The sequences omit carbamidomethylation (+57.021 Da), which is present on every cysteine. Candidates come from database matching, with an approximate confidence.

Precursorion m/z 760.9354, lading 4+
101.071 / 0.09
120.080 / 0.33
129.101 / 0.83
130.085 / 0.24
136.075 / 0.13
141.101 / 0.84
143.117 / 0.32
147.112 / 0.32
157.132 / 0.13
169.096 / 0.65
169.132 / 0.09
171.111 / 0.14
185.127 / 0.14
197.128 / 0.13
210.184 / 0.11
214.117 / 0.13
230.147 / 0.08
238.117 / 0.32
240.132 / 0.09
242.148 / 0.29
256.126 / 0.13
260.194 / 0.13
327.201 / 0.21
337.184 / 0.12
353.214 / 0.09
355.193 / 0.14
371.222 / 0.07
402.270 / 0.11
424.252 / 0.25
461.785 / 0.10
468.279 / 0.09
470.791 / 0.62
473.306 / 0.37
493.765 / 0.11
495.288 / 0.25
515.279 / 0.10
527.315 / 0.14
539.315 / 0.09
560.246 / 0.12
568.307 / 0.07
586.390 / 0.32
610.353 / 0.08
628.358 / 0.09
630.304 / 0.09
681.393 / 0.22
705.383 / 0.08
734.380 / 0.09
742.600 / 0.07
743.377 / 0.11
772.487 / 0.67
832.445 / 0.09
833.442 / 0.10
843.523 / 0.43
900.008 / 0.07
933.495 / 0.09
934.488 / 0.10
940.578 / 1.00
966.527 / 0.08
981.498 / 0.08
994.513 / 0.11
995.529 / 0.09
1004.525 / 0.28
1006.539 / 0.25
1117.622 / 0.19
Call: VAGTKEFVTALQLDTKLDGIPASVLAAALK
Confidence in the match: 90%
Also possible: none in contention
Elemental formula: C138H234N34O42
Backbone bonds with an ion: 14 of 29
Residues the ladder does not order: V1-A2, G3-V8, Q12-K16, L17-I20, S23-V24
Annotated peaks: 101.071 = immonium Q, 120.080 = immonium F, 129.101 = y1-H2O, 130.085 = y1-NH3, 141.101 = int(PA-CO), 143.117 = a2, 147.112 = y1, 157.132 = int(AL-CO), 169.096 = int(PA), 171.111 = b2, 185.127 = int(AL), 214.117 = int(AAA), 230.147 = int(TK), 238.117 = int(PAS-H2O), 242.148 = int(LQ), 256.126 = int(PAS), 260.194 = y2, 327.201 = int(LAAA), 355.193 = int(PASV), 402.270 = y4, 461.785 = y10-H2O²⁺, 468.279 = int(PASVL), 470.791 = y10²⁺, 473.306 = y5, 493.765 = b10-H2O²⁺, 539.315 = int(PASVLA), 568.307 = b16³⁺, 586.390 = y6, 772.487 = y8, 832.445 = b8, 843.523 = y9, 900.008 = b17-NH3²⁺, 933.495 = b9, 940.578 = y10, 1004.525 = b10, 1117.622 = b11

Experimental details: Sample organism: Streptomyces coelicolor A3(2). Recorded for this sample: strain: A3(2); material: 70S ribosome fraction; genotype: wild type; treatment: untreated. Proteins were digested with trypsin. Mass spectrometer Q Exactive, fragmentation HCD.